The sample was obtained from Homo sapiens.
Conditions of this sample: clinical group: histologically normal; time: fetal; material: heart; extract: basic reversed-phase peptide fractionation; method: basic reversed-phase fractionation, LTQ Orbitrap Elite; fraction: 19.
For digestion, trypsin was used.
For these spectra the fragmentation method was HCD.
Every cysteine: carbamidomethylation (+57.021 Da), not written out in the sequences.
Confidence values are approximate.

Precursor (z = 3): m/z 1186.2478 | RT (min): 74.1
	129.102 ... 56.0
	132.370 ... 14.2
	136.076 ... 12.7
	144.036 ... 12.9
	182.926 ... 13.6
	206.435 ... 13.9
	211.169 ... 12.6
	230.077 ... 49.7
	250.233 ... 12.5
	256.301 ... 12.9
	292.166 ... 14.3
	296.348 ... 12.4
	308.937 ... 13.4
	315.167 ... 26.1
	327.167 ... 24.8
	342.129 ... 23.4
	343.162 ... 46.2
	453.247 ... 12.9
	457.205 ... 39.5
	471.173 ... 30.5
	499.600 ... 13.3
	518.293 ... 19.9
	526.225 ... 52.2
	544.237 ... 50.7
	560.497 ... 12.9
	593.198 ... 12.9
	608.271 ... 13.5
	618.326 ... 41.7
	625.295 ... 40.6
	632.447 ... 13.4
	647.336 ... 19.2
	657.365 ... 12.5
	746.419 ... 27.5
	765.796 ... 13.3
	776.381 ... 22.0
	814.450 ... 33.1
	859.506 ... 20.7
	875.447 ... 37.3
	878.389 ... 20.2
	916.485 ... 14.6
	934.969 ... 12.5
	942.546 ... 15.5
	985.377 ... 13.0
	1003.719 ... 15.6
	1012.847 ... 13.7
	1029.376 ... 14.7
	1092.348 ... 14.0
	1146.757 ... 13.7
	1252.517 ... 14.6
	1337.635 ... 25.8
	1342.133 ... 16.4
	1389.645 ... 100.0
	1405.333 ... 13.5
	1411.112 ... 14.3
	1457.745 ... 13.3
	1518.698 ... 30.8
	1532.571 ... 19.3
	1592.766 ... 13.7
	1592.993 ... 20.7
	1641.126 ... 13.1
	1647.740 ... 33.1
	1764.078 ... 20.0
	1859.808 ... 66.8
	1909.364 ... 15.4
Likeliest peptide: [+43.0058]-EGLNSVIKPTQYKPVPDEEPNSTDVEETLER
How sure: 0.90
Modifications: carbamylation on the N-terminus
Mass error: -0.0 ppm
Cleavages seen: 12 of 30
Protein: Tropomodulin-1 (TMOD1, P28289)
Location: 159-189
Taxon: Homo sapiens
Observed mass: 3555.722 Da
Residues the ladder does not order: E1-G2, V6-V15, P16-D17, P20-D24, T28-R31
Marked peaks:
  136.076 Y immonium
  230.077 b2
  292.166 int YK
  315.167 a3
  327.167 int PTQ
  342.129 int PDE
  343.162 b3
  457.205 b4
  471.173 int PDEE
  518.293 y4
  526.225 b5-H2O
  544.237 b5
  618.326 int PTQYK
  625.295 b6-H2O
  647.336 y5
  776.381 y6
  875.447 y7
  1389.645 y12
  1518.698 y13
  1647.740 y14
  1859.808 y16